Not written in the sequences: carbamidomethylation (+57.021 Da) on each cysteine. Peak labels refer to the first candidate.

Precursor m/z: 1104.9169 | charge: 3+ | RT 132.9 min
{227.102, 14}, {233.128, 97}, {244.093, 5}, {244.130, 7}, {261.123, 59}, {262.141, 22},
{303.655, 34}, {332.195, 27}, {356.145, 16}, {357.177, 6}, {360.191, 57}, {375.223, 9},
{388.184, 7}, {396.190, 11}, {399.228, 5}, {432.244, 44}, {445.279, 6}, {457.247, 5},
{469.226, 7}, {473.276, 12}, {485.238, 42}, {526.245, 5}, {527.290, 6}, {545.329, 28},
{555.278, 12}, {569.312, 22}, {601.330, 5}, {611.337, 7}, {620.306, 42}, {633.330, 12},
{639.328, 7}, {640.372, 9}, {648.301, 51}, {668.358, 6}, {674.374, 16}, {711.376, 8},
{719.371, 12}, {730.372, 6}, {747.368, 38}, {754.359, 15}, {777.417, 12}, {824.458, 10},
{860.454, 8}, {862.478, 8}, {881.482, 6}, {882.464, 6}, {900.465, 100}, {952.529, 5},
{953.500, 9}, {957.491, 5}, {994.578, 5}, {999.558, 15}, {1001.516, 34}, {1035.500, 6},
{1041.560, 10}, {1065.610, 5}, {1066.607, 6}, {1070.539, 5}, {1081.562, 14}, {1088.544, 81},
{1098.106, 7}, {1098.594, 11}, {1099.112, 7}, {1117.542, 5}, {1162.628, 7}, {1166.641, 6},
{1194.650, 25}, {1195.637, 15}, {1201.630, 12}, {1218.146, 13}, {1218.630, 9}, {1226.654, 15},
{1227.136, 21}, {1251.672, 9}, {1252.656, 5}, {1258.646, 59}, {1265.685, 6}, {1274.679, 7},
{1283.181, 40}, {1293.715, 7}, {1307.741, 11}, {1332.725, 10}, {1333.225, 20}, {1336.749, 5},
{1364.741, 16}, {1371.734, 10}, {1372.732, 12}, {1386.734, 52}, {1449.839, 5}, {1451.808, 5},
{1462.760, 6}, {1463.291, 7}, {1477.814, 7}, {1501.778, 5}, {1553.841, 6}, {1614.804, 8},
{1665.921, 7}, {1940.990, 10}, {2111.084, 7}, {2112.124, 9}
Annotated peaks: none
Hits: unassigned

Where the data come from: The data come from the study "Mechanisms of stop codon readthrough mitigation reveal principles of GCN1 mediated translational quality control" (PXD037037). Organisms in this study: Caenorhabditis elegans and Homo sapiens. Peptides were produced with trypsin as the protease. Fragmentation was carried out by HCD, with Q Exactive HF as the instrument.